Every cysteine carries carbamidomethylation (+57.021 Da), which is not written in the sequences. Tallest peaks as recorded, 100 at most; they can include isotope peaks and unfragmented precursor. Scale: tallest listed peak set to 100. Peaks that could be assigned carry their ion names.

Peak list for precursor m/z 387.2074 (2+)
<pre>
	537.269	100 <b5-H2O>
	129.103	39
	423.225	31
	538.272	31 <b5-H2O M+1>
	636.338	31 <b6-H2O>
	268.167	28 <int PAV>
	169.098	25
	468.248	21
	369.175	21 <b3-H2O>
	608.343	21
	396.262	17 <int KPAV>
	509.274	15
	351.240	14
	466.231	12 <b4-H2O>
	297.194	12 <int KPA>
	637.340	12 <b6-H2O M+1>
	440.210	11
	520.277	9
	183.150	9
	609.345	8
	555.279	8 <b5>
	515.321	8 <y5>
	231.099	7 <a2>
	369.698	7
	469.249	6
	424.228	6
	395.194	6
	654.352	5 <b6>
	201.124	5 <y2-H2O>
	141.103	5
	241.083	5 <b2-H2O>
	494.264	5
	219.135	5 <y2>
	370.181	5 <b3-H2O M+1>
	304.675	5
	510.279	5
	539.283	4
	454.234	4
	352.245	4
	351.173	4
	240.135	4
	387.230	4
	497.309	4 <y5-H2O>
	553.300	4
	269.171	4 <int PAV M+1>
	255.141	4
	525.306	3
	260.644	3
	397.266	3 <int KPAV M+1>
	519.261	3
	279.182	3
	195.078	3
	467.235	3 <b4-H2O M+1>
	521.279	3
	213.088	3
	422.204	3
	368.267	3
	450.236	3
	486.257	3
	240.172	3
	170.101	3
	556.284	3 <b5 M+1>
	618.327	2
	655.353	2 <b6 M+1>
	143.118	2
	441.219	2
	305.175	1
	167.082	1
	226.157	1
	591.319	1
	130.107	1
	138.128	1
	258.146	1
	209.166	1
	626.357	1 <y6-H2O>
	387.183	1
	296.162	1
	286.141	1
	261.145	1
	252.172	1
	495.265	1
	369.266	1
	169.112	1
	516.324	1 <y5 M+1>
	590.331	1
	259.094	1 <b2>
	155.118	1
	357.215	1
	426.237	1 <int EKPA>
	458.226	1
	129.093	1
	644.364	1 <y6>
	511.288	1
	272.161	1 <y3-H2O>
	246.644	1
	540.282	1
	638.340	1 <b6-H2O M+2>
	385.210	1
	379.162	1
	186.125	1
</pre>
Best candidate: EEKPAVT [strong]
Mods: none | Calculated monoisotopic mass: 772.3967 Da | Error: +4.6 ppm | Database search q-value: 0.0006 | Source protein: Alpha-crystallin B chain (CRYAB, P02511) | Location: 164-170 | Measured neutral mass: 772.400 Da | Cleavage: one end was not made by the enzyme

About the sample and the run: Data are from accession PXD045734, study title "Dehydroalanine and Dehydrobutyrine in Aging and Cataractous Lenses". The sample material stems from Homo sapiens. Proteins were proteolysed with trypsin. MS2 spectra: HCD, acquired on Q Exactive.